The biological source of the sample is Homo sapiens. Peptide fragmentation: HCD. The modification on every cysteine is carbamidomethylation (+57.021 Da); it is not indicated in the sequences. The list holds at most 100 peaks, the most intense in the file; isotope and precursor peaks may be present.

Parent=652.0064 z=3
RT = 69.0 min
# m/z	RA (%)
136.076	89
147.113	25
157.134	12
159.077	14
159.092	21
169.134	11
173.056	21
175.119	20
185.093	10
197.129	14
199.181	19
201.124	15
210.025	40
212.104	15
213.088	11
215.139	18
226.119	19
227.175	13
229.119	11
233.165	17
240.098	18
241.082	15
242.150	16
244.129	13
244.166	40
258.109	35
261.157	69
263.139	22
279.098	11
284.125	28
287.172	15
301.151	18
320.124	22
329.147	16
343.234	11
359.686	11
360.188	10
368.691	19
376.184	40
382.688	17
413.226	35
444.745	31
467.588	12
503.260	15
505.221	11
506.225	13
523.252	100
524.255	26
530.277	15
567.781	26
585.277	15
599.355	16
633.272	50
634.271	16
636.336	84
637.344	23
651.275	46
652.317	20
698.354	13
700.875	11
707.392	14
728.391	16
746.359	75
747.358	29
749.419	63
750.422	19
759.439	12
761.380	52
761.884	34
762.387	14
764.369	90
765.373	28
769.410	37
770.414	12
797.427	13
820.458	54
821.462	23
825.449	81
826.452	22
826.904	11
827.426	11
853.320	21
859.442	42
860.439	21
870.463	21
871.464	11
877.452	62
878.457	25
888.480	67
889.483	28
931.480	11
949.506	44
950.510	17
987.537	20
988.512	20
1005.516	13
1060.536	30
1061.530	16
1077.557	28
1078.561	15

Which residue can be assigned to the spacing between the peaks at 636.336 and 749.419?
With a residue mass of 113.084, leucine or isoleucine (L/I) matches the gap of 113.083.

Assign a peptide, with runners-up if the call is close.
EQQHQLIQEALIFDNK (99%)

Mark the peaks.
y1 = 147.113 | internal-LI-CO = 199.181 | internal-LI = 227.175 | b2-H2O = 240.098 | b2-NH3 = 241.082 | internal-QL = 242.150 | y2-NH3 = 244.129 | b2 = 258.109 | y2 = 261.157 | internal-QEA = 329.147 | y3 = 376.184 | b6^2 = 382.688 | b8^2 = 503.260 | b4-H2O = 505.221 | y4-NH3 = 506.225 | y4 = 523.252 | y4+i = 524.255 | y9-H2O^2 = 530.277 | b9^2 = 567.781 | b5-H2O = 633.272 | b5-H2O+i = 634.271 | y5 = 636.336 | y5+i = 637.344 | y12-H2O^2 = 707.392 | b6-H2O = 746.359 | b6-H2O+i = 747.358 | y6 = 749.419 | y6+i = 750.422 | b6 = 764.369 | b6+i = 765.373 | y7 = 820.458 | y7+i = 821.462 | b7-H2O = 859.442 | b7-H2O+i = 860.439 | b7 = 877.452 | b7+i = 878.457 | y8 = 949.506 | y8+i = 950.510 | b8 = 1005.516 | y9-NH3 = 1060.536 | y9-NH3+i = 1061.530 | y9 = 1077.557 | y9+i = 1078.561

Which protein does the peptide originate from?
Alpha-actinin-4 (ACTN4, O43707), residues 708 to 723.

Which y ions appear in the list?
y1, y2, y3, y4, y5, y6, y7, y8 and y9.

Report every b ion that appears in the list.
b2, b6, b7, b8 and b9.

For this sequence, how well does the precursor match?
The error is +0.9 ppm, given a calculated m/z of 652.0058.